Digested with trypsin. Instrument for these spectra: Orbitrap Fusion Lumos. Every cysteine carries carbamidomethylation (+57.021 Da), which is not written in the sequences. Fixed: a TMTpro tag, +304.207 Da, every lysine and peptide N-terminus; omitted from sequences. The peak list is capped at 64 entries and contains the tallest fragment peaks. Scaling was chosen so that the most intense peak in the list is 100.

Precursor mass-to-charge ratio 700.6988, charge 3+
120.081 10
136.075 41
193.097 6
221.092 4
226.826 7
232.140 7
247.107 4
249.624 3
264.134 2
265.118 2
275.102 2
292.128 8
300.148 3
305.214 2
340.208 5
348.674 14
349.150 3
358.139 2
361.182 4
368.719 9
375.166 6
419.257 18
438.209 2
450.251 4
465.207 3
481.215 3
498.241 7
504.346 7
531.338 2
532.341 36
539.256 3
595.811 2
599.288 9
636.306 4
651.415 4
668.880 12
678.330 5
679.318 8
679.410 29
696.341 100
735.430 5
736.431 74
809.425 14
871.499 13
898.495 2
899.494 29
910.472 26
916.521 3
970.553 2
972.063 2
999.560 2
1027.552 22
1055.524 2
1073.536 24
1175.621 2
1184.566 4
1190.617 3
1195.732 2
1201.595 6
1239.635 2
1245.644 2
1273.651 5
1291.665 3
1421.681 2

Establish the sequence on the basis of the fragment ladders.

The precursor appears at m/z 700.6988 with charge 3+; its neutral mass is 2099.075 Da.

From the C-terminus, the y series, with water plus one proton (19.018) as its origin:
y2 232.140: +213.122 = a gap that could be G + R, or N + V
y3 361.182: +129.042 = maybe E
y4 498.241: +137.059 = H
y5 599.288: +101.047 = T
y6 696.341: +97.053 = P
y7 809.425: +113.084 = L/I
y8 910.472: +101.047 = T
y9 1073.536: +163.064 = Y
y10 1201.595: +128.059 = Q
y12 1421.681: +220.086 = a gap that could be G + Y
Difference between MH+ and the last y ion: 678.40 = an unresolved gap

b-ion series, N-terminus onward, starting at 1.007 (a proton):
b1 419.257: +418.250 = N with the terminal +304.21
b2 532.341: +113.084 = L/I
b3 679.410: +147.069 = F
b4 736.431: +57.021 = G
b5 899.494: +163.063 = Y
b6 1027.552: +128.058 = Q
b7 1190.617: +163.065 = Y
b8 1291.665: +101.048 = T

What the steps support is NLFGYQYTLPTH{129.042}{213.122}; they leave the rest open. Any L could be I.

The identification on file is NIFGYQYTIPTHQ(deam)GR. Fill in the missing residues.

Q(deam) accounts for the 129.042 gap (calc. 129.043).
GR accounts for the 213.122 gap (calc. 213.123).
Calculated mass 2099.076 Da; observed 2099.075 Da.

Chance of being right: 99%
Fragment assignments: 120.081 (imm F); 136.075 (imm Y); 193.097 (int GY-CO); 221.092 (int GY); 232.140 (y2); 247.107 (int YT-H2O); 249.624 (y4²⁺); 264.134 (int YQ-CO); 265.118 (int YT); 292.128 (int YQ); 300.148 (y5²⁺); 305.214 (cleaved tag); 348.674 (y6²⁺); 349.150 (int GYQ); 361.182 (y3); 419.257 (b1); 465.207 (int PTHQ(deam)); 481.215 (y4-NH3); 498.241 (y4); 504.346 (a2); 532.341 (b2); 599.288 (y5); 651.415 (a3); 678.330 (y6-H2O); 679.318 (y6-NH3); 679.410 (b3); 696.341 (y6); 736.431 (b4); 809.425 (y7); 871.499 (a5); 899.494 (b5); 910.472 (y8); 999.560 (a6); 1027.552 (b6); 1055.524 (y9-H2O); 1073.536 (y9); 1184.566 (y10-NH3); 1190.617 (b7); 1201.595 (y10); 1273.651 (b8-H2O); 1291.665 (b8); 1421.681 (y12)